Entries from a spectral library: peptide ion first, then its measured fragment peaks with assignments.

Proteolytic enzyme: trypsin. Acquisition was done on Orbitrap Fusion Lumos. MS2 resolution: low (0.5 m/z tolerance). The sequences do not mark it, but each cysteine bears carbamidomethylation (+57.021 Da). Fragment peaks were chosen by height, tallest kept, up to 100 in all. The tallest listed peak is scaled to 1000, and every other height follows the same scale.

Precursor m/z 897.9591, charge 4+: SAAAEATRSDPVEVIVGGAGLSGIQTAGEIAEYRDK
- 997.3 / 1000 [y20++]
- 643.4 / 623 [b13++]
- 968.5 / 541 [y19++]
- 1046.9 / 467 [y21++]
- 904.6 / 415 [y17++]
- 1285.6 / 335 [b13]
- 692.9 / 320 [b14++]
- 960.5 / 303 [b10]
- 1385.8 / 253
- 781.8 / 229
- 698.5 / 224 [y21+++]
- 1104.0 / 208
- 820.1 / 189
- 1151.8 / 179 [y10]
- 877.4 / 151 [y26+++ or y7-NH3]
- 988.3 / 150 [y20-H2O++]
- 842.1 / 145
- 776.0 / 140 [y14++]
- 1551.6 / 138
- 846.7 / 136
- 1252.8 / 133 [y11]
- 471.8 / 128
- 1380.8 / 123 [y12]
- 1239.4 / 113
- 839.4 / 111
- 1134.4 / 109
- 1359.8 / 107
- 1196.2 / 107
- 1208.8 / 105
- 1084.4 / 105
- 887.8 / 103
- 1415.2 / 97
- 1058.0 / 96
- 745.3 / 95
- 685.5 / 94
- 943.7 / 91
- 1081.0 / 90
- 1498.9 / 90
- 984.9 / 89
- 892.7 / 89
- 598.8 / 83
- 681.7 / 83
- 867.9 / 79
- 569.6 / 78
- 1126.2 / 77
- 657.8 / 75
- 955.1 / 75
- 758.2 / 73
- 679.4 / 72
- 684.3 / 72
- 881.2 / 71
- 771.0 / 70
- 1027.6 / 64
- 594.4 / 64
- 950.3 / 64
- 742.4 / 64
- 1423.7 / 64
- 849.6 / 64
- 1894.2 / 63
- 1268.8 / 63
- 1191.5 / 61
- 712.6 / 61
- 734.9 / 60
- 534.1 / 59
- 412.3 / 59 [b5-H2O]
- 1073.6 / 55
- 952.6 / 54
- 1936.1 / 54 [y19]
- 830.3 / 53
- 1015.5 / 52
- 1156.4 / 52
- 1111.8 / 51
- 1071.3 / 50
- 1031.1 / 50
- 1183.7 / 49
- 529.2 / 48
- 1263.1 / 48
- 1356.1 / 48
- 572.5 / 47
- 565.5 / 46
- 714.0 / 46
- 1639.6 / 44
- 298.3 / 44
- 1623.4 / 44
- 1012.3 / 43
- 778.1 / 43
- 356.9 / 42
- 291.1 / 42
- 858.7 / 41
- 979.1 / 40
- 578.9 / 40 [b12++]
- 1096.6 / 38
- 1316.2 / 38
- 1329.7 / 38
- 1141.3 / 37
- 287.2 / 37
- 802.5 / 37
- 1306.8 / 37
- 582.2 / 37
- 625.0 / 37
How sure: 0.99

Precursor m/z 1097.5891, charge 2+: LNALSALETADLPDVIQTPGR
- 982.6 / 1000 [y9]
- 1511.8 / 776 [y14]
- 1382.8 / 707 [y13]
- 1210.7 / 552 [y11]
- 1624.9 / 468 [y15]
- 1281.7 / 421 [y12]
- 1782.9 / 401 [y17]
- 1696.0 / 274 [y16]
- 770.5 / 211 [y7]
- 299.2 / 187 [b3]
- 671.4 / 187 [y6]
- 1493.9 / 152 [y14-H2O]
- 329.2 / 131 [y3]
- 553.3 / 121 [b6-NH3]
- 439.3 / 121
- 430.3 / 118 [y4]
- 558.4 / 117 [y5]
- 570.3 / 110 [b6]
- 1364.8 / 78 [y13-H2O]
- 812.5 / 70 [b8]
- 682.5 / 70
- 1764.9 / 68
- 885.6 / 68
- 228.2 / 67 [b2]
- 386.2 / 64
- 552.4 / 63 [b6-H2O]
- 895.5 / 63 [b9-H2O]
- 795.6 / 63 [b8-NH3]
- 666.5 / 62 [b7-NH3]
- 782.4 / 58
- 913.6 / 58 [b9]
- 440.2 / 55
- 953.3 / 54
- 853.5 / 53
- 368.3 / 53
- 654.5 / 52 [y6-NH3]
- 967.6 / 50 [b10-NH3]
- 636.5 / 49
- 1077.7 / 48 [y10-H2O]
- 457.4 / 48
- 801.5 / 48
- 1081.6 / 46 [b11-H2O]
- 965.5 / 44 [y9-NH3]
- 938.5 / 44
- 948.6 / 43 [y18++]
- 699.4 / 43
- 525.3 / 43
- 897.7 / 43
- 882.5 / 43
- 412.3 / 42
- 454.3 / 42
- 540.4 / 40 [y5-H2O]
- 836.4 / 39
- 1193.7 / 39 [y11-NH3]
- 1165.7 / 38
- 1896.1 / 38 [y18]
- 994.5 / 38
- 906.8 / 37
- 535.3 / 37
- 823.6 / 37
- 920.5 / 36
- 1606.9 / 36 [y15-H2O]
- 841.5 / 36
- 1678.0 / 36 [y16-H2O]
- 683.6 / 35
- 747.5 / 35
- 481.3 / 35 [b5-H2O]
- 1011.0 / 34
- 1338.8 / 34
- 986.6 / 34
- 638.4 / 33
- 367.3 / 33
- 879.8 / 33
- 924.6 / 33
- 1057.7 / 33
- 941.7 / 33
- 1089.3 / 32
- 826.6 / 32
- 936.5 / 32
- 915.4 / 32
- 729.5 / 31
- 670.4 / 31
- 872.9 / 31
- 1064.5 / 31
- 1083.7 / 31
- 681.5 / 30
- 739.2 / 30
- 1053.6 / 30
- 569.4 / 29
- 422.3 / 29
- 272.2 / 29
- 1468.1 / 29
- 648.4 / 29
- 871.5 / 29
- 1002.7 / 28
- 651.4 / 28
- 850.6 / 28
- 1177.7 / 28
- 625.4 / 28
- 759.1 / 28
How sure: 0.99